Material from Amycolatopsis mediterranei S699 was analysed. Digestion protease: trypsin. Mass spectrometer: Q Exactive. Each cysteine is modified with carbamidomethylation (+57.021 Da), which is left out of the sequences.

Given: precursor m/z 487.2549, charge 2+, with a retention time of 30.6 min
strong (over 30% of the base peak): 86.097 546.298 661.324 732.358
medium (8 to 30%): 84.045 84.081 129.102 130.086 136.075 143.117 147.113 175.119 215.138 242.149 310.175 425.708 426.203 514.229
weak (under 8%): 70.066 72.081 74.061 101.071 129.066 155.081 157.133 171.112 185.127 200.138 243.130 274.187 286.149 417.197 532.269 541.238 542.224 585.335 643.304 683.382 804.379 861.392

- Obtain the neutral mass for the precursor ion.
  Multiplying (m/z − 1.00728) by 2 gives a neutral mass of 972.495 Da.

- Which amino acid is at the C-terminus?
  Arginine [R].

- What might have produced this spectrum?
  AGLADGSVQR
Confidence: almost certain

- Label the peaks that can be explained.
  72.081 [immonium V] | 84.045 [immonium Q-NH3] | 86.097 [immonium L/I] | 101.071 [a(2)] | 129.066 [b(2)] | 143.117 [int GL-CO] | 157.133 [int LA-CO] | 171.112 [int GL] | 175.119 [y(1)] | 185.127 [int LA] | 242.149 [b(3)] | 286.149 [y(2)-NH3] | 546.298 [y(5)] | 661.324 [y(6)] | 732.358 [y(7)]